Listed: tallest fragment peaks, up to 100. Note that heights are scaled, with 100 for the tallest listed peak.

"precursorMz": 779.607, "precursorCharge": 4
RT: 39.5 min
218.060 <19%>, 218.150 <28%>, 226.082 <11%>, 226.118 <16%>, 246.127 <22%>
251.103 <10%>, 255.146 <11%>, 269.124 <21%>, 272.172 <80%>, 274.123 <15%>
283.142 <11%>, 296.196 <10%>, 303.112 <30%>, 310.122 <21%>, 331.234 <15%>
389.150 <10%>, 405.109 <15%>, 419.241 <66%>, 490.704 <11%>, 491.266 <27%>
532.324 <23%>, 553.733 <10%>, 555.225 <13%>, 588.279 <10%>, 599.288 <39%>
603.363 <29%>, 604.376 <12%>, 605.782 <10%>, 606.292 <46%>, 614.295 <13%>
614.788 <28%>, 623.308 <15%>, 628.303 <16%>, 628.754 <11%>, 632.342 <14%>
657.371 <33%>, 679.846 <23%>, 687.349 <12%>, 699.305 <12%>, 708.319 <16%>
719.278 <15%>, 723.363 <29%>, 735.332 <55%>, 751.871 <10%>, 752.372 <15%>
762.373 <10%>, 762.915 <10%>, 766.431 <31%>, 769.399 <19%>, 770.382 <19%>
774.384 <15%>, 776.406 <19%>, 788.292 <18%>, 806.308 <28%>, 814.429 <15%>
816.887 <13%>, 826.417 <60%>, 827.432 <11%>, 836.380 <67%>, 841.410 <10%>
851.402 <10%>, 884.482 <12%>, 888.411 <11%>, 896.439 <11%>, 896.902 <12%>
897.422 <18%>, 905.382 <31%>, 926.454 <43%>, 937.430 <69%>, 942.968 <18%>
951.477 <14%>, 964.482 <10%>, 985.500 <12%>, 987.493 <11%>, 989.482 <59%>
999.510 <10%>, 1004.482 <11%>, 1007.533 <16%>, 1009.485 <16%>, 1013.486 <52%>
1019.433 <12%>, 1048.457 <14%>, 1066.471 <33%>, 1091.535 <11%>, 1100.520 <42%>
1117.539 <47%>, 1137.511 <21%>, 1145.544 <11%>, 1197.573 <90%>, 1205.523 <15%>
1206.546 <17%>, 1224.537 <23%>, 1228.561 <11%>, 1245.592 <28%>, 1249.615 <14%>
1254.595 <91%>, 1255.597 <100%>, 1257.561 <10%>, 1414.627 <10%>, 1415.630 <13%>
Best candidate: KC[Carbamidomethyl]DEWSVNSVGKIEC[Carbamidomethyl]VSAETTEDC[Carbamidomethyl]IAK - almost certain
PTMs: carbamidomethylation on C2, carbamidomethylation on C15 and carbamidomethylation on C24
Chemical formula: C128H207N35O49S3
Share of listed intensity explained: 25%
Protein match: Serotransferrin (TF, P02787)
Protein positions: 373-399
What each peak is: y2 (218.150); y3 (331.234); y4 (491.266); y5 (606.292); y6 (735.332); y7 (836.380); y8 (937.430); y9 (1066.471); y10 (1137.511); y11 (1224.537); b5 (719.278); b6 (806.308); b7 (905.382); b8 (1019.433); b9^2+ (553.733); b10 (1205.523); b13^2+ (752.372); b14^2+ (816.887); b15^2+ (896.902); y5-H2O (588.279); y9-H2O (1048.457); b6-H2O (788.292); int. EC[Carbamidomethyl]V (389.150); int. C[Carbamidomethyl]DE (405.109)

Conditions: Sample origin: Homo sapiens. The experiment used HCD for fragmentation.